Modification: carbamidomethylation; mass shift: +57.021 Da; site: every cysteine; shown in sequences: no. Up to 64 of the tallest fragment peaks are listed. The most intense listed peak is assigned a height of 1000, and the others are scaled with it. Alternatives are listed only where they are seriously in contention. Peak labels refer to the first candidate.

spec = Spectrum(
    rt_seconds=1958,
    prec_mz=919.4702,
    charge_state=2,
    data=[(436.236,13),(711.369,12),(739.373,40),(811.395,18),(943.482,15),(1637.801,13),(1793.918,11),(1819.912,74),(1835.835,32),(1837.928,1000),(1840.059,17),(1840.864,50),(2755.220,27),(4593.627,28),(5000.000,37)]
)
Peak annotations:
739.373: b6
1837.928: precursor
Rank 1: EREPNIPPEQSLETAK (60%)
Neutral mass: 1836.926 Da

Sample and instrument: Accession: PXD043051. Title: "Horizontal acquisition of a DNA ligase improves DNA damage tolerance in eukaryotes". Sample from Adineta vaga. Recorded for this sample: material: whole animal soluble protein extract. Protease: trypsin. These spectra were measured on timsTOF Pro.